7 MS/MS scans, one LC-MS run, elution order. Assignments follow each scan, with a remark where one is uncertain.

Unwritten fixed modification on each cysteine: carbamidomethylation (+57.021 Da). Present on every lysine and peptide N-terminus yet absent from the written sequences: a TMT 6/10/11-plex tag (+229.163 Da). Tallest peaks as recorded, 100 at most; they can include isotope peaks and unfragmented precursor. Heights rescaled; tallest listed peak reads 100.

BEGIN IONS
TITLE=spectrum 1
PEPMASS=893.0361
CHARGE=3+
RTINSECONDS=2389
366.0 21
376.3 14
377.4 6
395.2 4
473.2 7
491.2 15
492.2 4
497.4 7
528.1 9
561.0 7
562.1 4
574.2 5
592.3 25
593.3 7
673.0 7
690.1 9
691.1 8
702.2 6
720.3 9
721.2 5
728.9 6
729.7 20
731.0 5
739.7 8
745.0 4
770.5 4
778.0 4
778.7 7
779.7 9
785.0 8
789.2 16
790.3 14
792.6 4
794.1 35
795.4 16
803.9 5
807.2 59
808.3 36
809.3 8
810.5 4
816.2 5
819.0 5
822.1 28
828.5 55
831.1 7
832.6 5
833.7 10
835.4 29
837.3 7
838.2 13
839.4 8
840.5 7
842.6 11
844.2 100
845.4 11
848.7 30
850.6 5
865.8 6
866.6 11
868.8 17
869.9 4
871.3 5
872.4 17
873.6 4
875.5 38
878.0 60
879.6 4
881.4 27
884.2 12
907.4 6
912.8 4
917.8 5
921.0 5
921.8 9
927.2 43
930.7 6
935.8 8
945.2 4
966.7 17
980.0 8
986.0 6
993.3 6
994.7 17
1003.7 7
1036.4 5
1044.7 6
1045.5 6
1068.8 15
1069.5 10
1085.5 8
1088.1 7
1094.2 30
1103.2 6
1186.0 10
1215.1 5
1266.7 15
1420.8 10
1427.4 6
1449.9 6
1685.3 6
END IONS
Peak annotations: 844.2 y13-H2O 2+, 807.2 y5, 808.3 y5 M+1, 794.1 b12-H3PO4 2+, 1094.2 y17 2+ or b17 2+, 592.3 y3, 994.7 y15 2+ or b16-H3PO4 2+, 491.2 y2, 376.3 y1, 842.6 b12 2+, 833.7 b12-H2O 2+, 720.3 y4, 935.8 b14 2+, 837.3 b13-H3PO4 2+, 593.3 y3 M+1, 993.3 y7, 721.2 y4 M+1, 574.2 y3-H2O, 492.2 y2 M+1, 945.2 y15-H3PO4 2+
Peptide candidates:
1) M[Oxidation]LAES[Phospho]DDS[Phospho]GDEESVSQTDK (confidence 0.95)
Mods: oxidation on M1, phosphorylation on S5 and phosphorylation on S8
Formula: C95[13C]8H169N23[15N]2O51P2S
Calculated monoisotopic mass: 2676.0804 Da
Share of listed intensity explained: 31%
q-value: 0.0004
Residues whose order the peaks leave open: M1-E12, S13-V14

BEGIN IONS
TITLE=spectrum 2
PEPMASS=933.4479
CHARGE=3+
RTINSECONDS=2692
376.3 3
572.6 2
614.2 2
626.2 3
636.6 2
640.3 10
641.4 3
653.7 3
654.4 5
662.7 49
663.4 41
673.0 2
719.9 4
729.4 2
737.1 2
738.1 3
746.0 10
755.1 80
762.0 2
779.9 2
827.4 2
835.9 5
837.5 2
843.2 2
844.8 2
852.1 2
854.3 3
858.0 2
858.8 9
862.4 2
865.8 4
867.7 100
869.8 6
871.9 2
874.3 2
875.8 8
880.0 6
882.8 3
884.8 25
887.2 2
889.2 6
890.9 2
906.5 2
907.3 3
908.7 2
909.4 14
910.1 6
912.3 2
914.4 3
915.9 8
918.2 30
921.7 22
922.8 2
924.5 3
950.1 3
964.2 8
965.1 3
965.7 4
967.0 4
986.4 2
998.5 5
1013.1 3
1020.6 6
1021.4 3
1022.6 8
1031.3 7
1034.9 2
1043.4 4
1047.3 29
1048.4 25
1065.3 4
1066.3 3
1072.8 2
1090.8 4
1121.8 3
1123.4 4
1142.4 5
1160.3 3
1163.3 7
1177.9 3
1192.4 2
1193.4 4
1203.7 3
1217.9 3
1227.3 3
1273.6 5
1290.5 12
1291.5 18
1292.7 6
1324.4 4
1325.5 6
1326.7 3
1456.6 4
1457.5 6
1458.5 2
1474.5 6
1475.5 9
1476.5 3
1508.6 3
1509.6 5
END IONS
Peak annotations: 867.7 y15 2+, 755.1 y4, 662.7 y11 2+, 918.2 y16 2+, 1047.3 b8-H2O, 909.4 y16-NH3 2+ or y16-H2O 2+, 1290.5 b10, 640.3 b5-H3PO4, 746.0 y13-H2O 2+, 858.8 y15-NH3 2+ or y15-H2O 2+, 964.2 b7, 1474.5 b12, 1043.4 y8, 1324.4 y11, 1065.3 b8, 641.4 b5-H3PO4 M+1, 1227.3 y10, 626.2 y3, 1066.3 b8 M+1, 1508.6 y13, 965.1 b7 M+1, 986.4 y7, 1192.4 b10-H3PO4
Peptide candidates:
1) GQAAT[Phospho]PETPQPSPPSGSGSESYK (confidence 0.95)
Mods: phosphorylation on T5
Formula: C111[13C]8H187N28[15N]2O45P
Calculated monoisotopic mass: 2797.3213 Da
Share of listed intensity explained: 49%
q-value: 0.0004
Residues whose order the peaks leave open: G1-E7, P9-Q10, P11-S12, P14-S15, S17-S19, S21-K23

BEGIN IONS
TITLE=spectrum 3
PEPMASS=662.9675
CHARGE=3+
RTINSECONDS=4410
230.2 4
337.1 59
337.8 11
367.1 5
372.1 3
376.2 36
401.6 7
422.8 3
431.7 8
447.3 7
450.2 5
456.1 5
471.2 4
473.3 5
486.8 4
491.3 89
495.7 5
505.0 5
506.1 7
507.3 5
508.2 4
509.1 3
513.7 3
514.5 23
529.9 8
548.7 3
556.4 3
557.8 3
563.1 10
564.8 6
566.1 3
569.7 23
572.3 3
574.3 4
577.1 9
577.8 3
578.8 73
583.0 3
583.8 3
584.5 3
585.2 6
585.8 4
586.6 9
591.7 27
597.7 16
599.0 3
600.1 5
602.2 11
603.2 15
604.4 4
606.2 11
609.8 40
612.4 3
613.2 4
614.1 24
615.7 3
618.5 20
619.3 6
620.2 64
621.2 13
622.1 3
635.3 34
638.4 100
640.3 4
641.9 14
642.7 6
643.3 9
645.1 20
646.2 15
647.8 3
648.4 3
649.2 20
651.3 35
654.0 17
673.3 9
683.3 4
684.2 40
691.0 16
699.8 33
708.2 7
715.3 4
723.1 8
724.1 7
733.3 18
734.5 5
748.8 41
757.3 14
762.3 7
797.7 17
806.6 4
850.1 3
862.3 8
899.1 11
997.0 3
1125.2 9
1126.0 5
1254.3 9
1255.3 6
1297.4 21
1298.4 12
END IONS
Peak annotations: 491.3 y2, 578.8 b8-H3PO4 2+, 620.2 y3, 748.8 b10 2+, 684.2 b9 2+, 376.2 y1, 635.3 b9-H3PO4 2+, 699.8 b10-H3PO4 2+, 569.7 y7 2+, 514.5 b7-H3PO4 2+, 733.3 y4, 603.2 y3-NH3, 757.3 b11-H3PO4 2+, 621.2 y3 M+1, 563.1 b7 2+, 1125.2 b7, 1254.3 b8, 862.3 y5, 1255.3 b8 M+1, 585.2 b4-H3PO4, 473.3 y2-H2O, 495.7 y6 2+, 450.2 b6-H3PO4 2+, 1126.0 b7 M+1, 734.5 y4 M+1, 683.3 b4, 604.4 y3-NH3 M+1, 850.1 b5
Peptide candidates:
1) NAS[Phospho]TS[Phospho]FQELEDK (confidence 0.85)
2) NAST[Phospho]S[Phospho]FQELEDK (confidence 0.10)
The site of the modification is ambiguous.
Mods: phosphorylation on S3 and phosphorylation on S5
Formula: C73[13C]8H131N17[15N]2O34P2
Calculated monoisotopic mass: 1985.8790 Da
Share of listed intensity explained: 44%
Residues whose order the peaks leave open: N1-T4

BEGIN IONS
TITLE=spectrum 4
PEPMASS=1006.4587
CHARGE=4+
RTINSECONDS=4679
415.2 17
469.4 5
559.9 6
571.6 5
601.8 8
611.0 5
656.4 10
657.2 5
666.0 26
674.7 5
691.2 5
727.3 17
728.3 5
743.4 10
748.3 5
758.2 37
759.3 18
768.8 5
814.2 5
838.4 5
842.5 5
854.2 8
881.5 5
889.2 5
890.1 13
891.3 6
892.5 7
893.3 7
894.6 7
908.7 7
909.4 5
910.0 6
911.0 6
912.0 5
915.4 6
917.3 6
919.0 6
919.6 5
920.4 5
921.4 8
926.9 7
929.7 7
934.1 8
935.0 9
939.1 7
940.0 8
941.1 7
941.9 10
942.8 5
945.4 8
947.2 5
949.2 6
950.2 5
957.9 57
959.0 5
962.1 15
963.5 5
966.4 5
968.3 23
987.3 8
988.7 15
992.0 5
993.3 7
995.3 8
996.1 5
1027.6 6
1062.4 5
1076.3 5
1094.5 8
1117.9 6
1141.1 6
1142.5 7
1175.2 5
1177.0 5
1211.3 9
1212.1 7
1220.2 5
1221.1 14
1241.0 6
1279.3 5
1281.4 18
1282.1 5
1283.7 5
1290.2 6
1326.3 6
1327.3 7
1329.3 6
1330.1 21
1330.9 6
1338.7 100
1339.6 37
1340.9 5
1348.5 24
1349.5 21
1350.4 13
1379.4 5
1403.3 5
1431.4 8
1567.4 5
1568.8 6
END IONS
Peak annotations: 758.2 y6, 1348.5 b12, 759.3 y6 M+1, 727.3 b6, 415.2 b2, 890.1 b7, 656.4 b5, 1211.3 y10, 921.4 y7-H2O, 987.3 b8-H2O, 993.3 y18 2+, 1212.1 y10 M+1, 1062.4 b9, 657.2 b5 M+1, 728.3 b6 M+1
Peptide candidates:
1) GQPGSAYDGTGQPSAAYLSM[Oxidation]SQGAVANANST[Phospho]PPPYER (confidence 0.60)
2) GQPGSAYDGTGQPSAAYLSM[Oxidation]SQGAVANANS[Phospho]TPPPYER (confidence 0.25)
The site of the modification is ambiguous.

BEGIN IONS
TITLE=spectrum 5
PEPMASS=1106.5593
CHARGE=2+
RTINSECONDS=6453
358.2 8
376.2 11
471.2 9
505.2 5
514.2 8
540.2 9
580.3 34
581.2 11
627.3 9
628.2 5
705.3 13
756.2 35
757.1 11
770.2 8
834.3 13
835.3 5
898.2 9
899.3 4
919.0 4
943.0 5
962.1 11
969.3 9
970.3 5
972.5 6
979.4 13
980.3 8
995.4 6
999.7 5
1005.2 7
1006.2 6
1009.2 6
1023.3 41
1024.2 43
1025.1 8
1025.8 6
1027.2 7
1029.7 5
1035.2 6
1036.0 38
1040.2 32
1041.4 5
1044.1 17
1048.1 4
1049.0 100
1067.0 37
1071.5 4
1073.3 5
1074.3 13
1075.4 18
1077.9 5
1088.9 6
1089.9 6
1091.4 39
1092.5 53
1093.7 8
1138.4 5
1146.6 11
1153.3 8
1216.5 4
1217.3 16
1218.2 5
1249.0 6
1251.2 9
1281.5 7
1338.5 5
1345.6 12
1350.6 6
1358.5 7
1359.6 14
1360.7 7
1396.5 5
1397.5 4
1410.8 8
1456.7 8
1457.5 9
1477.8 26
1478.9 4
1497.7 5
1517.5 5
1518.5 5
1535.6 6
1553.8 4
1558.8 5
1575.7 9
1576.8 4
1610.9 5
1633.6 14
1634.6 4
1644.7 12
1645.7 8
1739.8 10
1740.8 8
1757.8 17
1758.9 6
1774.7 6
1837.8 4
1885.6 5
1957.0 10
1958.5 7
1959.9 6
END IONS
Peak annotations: 1023.3 b7-H3PO4, 1091.4 y8, 580.3 y3, 1359.6 y10, 581.2 y3 M+1, 376.2 y1, 627.3 b3, 514.2 b2, 358.2 y1-H2O, 1456.7 y11, 1360.7 y10 M+1, 505.2 y2-H2O, 1518.5 b11 M+1, 628.2 b3 M+1, 1517.5 b11
Peptide candidates:
1) FHLEPTS[Phospho]PPTTDGFK (confidence 0.65)
2) FHLEPTSPPTT[Phospho]DGFK (confidence 0.20)
3) FHLEPTSPPT[Phospho]TDGFK (confidence 0.10)
The site of the modification is ambiguous.

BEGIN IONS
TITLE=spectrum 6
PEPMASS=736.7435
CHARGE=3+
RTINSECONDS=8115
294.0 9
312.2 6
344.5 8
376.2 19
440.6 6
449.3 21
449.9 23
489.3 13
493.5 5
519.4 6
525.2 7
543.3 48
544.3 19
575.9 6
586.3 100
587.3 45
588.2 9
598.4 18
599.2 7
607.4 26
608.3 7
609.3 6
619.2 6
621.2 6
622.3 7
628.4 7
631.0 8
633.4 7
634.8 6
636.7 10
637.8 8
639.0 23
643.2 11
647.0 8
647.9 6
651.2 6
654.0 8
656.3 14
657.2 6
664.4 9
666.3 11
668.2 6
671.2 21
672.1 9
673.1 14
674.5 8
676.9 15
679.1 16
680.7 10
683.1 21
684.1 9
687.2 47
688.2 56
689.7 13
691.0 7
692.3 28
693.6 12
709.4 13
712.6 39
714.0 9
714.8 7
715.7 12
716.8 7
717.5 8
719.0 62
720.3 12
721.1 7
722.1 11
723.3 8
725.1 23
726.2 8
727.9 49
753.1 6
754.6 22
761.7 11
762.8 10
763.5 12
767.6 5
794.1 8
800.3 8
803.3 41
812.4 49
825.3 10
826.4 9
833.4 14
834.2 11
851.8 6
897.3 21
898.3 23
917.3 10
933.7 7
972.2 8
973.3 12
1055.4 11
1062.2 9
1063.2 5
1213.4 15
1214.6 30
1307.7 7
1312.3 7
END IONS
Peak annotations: 586.3 y3, 812.4 b13 2+, 543.3 b3, 687.2 y4, 587.3 y3 M+1, 712.6 b12-H3PO4 2+, 692.3 y10 2+, 607.4 b10-H3PO4 2+, 449.3 y6 2+, 544.3 b3 M+1, 376.2 y1, 833.4 y13 2+, 656.3 b10 2+ or b11-H3PO4 2+, 489.3 y2, 643.2 y10-H3PO4 2+, 825.3 b6, 800.3 y5, 525.2 b3-H2O, 622.3 b4-H2O, 519.4 y8-H3PO4 2+
Peptide candidates:
1) ISLPGQM[Oxidation]TGT[Phospho]PITPLK (confidence 0.80)
2) ISLPGQM[Oxidation]T[Phospho]GTPITPLK (confidence 0.15)
The site of the modification is ambiguous.

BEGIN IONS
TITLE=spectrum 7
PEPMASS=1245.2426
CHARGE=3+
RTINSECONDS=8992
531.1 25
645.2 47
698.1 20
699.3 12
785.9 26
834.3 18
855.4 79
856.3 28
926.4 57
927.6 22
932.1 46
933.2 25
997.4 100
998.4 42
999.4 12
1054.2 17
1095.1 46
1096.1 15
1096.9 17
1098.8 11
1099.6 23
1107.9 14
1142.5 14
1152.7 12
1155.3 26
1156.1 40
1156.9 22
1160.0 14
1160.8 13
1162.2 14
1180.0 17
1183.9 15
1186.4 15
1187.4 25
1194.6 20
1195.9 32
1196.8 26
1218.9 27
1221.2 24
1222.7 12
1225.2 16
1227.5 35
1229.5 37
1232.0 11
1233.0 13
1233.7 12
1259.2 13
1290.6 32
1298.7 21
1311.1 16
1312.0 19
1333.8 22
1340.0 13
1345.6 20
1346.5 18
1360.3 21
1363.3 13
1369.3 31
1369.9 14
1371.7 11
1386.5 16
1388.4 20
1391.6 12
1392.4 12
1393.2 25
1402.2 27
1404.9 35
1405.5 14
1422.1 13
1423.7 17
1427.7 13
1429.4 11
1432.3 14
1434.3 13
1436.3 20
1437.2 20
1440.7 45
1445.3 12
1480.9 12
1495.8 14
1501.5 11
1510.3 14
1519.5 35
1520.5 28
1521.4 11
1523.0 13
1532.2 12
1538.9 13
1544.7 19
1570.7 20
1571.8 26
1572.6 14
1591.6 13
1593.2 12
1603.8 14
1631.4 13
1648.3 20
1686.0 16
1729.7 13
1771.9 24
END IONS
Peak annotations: 997.4 b8, 855.4 b6, 926.4 b7, 645.2 b4, 1095.1 y9, 932.1 y8, 998.4 b8 M+1, 1156.1 y20 2+, 1229.5 b23-H2O 2+, 1519.5 y13, 1404.9 y26 2+, 1369.3 y25 2+, 856.3 b6 M+1, 1520.5 y13 M+1, 531.1 y5, 933.2 y8 M+1, 1570.7 b14, 698.1 y6, 1648.3 y14, 834.3 y8-H3PO4, 1423.7 b13, 1096.1 y9 M+1, 1107.9 b20 2+, 1432.3 y12, 1405.5 b13-H2O, 1631.4 y14-NH3, 1445.3 b26 2+
Peptide candidates:
1) VSQTPIAAGTGPNFSLSDLESSSYYSM[Oxidation]S[Phospho]PGAMR (confidence 0.75)
2) VSQTPIAAGTGPNFSLSDLESSSYYSMS[Phospho]PGAM[Oxidation]R (confidence 0.15)
The site of the modification is ambiguous.

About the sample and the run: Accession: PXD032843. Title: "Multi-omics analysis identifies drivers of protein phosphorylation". The sample analysed here came from Mus musculus. The study asks which genetic factors drive protein phosphorylation across genetically diverse mice. Heart, kidney and liver from one male and one female mouse of each of 58 Collaborative Cross strains were profiled for proteins, phosphopeptides and transcripts. Phosphorylation QTL were mapped and mediation analysis identified kinases and other regulators. Each run is a TMT multiplex of many mice. Peptides were produced with trypsin as the protease. Tandem mass spectra were obtained by CID. MS2 resolution: low (0.5 m/z tolerance).